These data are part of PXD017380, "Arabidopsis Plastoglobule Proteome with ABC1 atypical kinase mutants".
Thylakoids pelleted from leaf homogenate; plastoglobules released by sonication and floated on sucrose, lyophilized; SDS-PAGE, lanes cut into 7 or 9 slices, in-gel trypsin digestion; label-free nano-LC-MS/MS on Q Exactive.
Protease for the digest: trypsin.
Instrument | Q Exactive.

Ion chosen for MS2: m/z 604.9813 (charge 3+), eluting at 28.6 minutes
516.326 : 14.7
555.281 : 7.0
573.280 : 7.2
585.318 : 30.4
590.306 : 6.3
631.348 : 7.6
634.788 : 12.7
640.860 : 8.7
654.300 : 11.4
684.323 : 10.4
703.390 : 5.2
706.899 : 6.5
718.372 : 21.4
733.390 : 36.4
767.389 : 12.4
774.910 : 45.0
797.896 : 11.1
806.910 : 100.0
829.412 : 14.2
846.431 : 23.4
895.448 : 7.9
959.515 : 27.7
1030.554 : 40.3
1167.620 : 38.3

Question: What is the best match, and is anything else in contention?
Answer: TVM(ox)GQIHAIQSDGNVVK
Assignment confidence: 99%
Runners-up: none found

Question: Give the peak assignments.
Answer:
y_6+: 631.348
y_7+: 718.372
y_14++: 733.390
y_15-CH4SO++: 774.910
y_15-H2O++: 797.896
y_15++: 806.910
y_8-NH3+: 829.412
y_8+: 846.431
y_9+: 959.515
y_10+: 1030.554
y_11+: 1167.620

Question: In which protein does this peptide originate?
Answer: Uncharacterized protein At5g50100, chloroplastic (At5g50100, Q8W485), residues 125 to 141 (other genes whose proteins hold it: 3).

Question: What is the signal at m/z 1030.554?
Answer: What appears at m/z 1030.554 is y_10+, namely the last 10 residues (AIQSDGNVVK), charge 1+.